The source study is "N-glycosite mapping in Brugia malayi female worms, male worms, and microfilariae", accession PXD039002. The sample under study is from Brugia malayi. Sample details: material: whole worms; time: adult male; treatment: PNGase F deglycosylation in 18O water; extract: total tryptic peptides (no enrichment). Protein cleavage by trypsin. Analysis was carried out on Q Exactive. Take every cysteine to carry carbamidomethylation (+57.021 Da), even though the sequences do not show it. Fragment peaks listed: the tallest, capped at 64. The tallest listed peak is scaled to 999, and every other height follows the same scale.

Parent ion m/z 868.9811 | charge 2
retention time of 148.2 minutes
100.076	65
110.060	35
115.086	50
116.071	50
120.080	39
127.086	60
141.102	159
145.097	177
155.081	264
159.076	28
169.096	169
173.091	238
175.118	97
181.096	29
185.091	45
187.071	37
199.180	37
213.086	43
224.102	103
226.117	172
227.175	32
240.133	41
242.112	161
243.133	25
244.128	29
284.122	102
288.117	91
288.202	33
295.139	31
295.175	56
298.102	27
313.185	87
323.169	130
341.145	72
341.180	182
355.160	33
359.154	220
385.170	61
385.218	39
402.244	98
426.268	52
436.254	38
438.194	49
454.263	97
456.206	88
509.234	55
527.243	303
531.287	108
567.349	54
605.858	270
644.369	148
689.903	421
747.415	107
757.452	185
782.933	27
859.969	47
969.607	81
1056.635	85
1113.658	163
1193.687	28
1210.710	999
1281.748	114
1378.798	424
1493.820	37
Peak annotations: [(175.118, "y1"), (288.202, "y2"), (402.244, "y3"), (531.287, "y4"), (644.369, "y5"), (757.452, "y6"), (969.607, "y8"), (1056.635, "y9"), (1113.658, "y10"), (1210.710, "y11"), (605.858, "y11²⁺"), (1281.748, "y12"), (1378.798, "y13"), (689.903, "y13²⁺"), (1493.820, "y14"), (747.415, "y14²⁺"), (782.933, "y15²⁺"), (173.091, "b2"), (244.128, "b3"), (359.154, "b4"), (456.206, "b5"), (527.243, "b6"), (385.218, "y3-NH3"), (1193.687, "y11-NH3"), (155.081, "b2-H2O"), (226.117, "b3-H2O"), (341.145, "b4-H2O"), (438.194, "b5-H2O"), (509.234, "b6-H2O"), (145.097, "a2"), (859.969, "parent-H2O²⁺"), (141.102, "int(PA-CO)"), (159.076, "int(AD-CO)"), (169.096, "int(PA)"), (185.091, "int(DP-CO)"), (187.071, "int(AD)"), (199.180, "int(IL-CO)"), (213.086, "int(DP)"), (224.102, "int(PGS-H2O)"), (227.175, "int(IL)"), (242.112, "int(PGS)"), (243.133, "int(LE)"), (284.122, "int(ADP)"), (288.117, "int(TAD)"), (323.169, "int(PAPG)"), (341.180, "int(PGSV)"), (355.160, "int(ADPA)"), (385.170, "int(TADP)"), (454.263, "int(PGSVI)"), (567.349, "int(PGSVIL)")]
Leading candidate: ATADPAPGSVILLENLR - 0.99
Elemental formula: C76H129N21O25; Theoretical neutral mass: 1735.9468 Da; Explained intensity: 91%; Backbone bonds with an ion: 14 of 16; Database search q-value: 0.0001; Species: Brugia malayi; Observed mass: 1735.948 Da